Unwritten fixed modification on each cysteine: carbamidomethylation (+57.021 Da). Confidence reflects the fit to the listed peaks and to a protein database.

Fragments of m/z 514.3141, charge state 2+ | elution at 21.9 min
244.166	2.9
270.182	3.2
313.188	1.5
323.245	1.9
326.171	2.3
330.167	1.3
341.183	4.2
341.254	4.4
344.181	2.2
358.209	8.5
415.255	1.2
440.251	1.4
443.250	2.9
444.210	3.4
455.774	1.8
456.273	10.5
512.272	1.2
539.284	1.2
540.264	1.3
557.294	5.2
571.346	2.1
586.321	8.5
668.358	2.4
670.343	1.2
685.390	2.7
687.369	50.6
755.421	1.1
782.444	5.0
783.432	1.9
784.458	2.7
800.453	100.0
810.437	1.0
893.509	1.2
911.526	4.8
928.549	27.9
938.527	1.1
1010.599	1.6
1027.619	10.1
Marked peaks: y2 = 244.166, y3 = 358.209, y5 = 586.321, y6 = 687.369, y7 = 800.453, y8 = 928.549, b3 = 341.254, b5 = 571.346, b7 = 784.458, y3-NH3 = 341.183, y4-NH3 = 440.251, y6-NH3 = 670.343, y7-H2O = 782.444, y7-NH3 = 783.432, y8-NH3 = 911.526, y8-H2O++ = 455.774, b3-H2O = 323.245, parent = 1027.619, LTE-H2O internal = 326.171, TEV internal = 330.167, LTE internal = 344.181, LTEV internal = 443.250, TEVN internal = 444.210
Match: VKLTEVNPK - 0.99
Formula: C46H82N12O14
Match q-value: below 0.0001
Precursor neutral mass: 1026.614 Da
Order not shown by the fragments: P8-K9

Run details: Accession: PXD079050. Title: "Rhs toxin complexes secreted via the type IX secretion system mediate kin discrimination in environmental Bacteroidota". The sample originates from Chryseobacterium nematophagum. Protein digestion was performed with trypsin. Spectra were acquired on timsTOF HT.